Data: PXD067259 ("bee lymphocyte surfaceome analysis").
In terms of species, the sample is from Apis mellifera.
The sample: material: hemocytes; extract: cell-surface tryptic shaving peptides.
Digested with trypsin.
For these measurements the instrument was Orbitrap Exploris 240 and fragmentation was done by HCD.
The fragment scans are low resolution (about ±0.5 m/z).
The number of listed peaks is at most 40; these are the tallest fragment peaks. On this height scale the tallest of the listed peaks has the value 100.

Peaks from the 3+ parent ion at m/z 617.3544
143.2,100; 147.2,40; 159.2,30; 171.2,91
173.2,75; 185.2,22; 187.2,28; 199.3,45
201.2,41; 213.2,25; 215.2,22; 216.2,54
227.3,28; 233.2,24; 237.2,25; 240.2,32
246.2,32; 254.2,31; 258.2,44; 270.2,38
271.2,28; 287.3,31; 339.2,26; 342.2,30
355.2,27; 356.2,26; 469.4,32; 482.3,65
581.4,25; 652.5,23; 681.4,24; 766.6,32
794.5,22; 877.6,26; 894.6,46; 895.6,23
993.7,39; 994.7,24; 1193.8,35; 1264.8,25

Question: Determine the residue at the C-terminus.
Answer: Lysine, symbol K.

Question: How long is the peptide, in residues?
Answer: It has 18 residues.

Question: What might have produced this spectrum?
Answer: VASLSQASLVQNAVHVVK
Confidence: 0.99

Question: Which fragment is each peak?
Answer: {"147.2": "y_1", "246.2": "y_2", "173.2": "y_3^2+", "482.3": "y_4", "581.4": "y_5", "652.5": "y_6", "766.6": "y_7", "894.6": "y_8", "993.7": "y_9", "1193.8": "y_11", "1264.8": "y_12", "171.2": "b_2", "258.2": "b_3", "877.6": "y_8-NH3", "240.2": "b_3-H2O", "143.2": "a_2", "895.6": "y_8 13C", "994.7": "y_9 13C"}

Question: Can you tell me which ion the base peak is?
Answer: m/z: 143.2 | Ion: a_2 | Description: the first 2 residues (VA), charge 1+, minus CO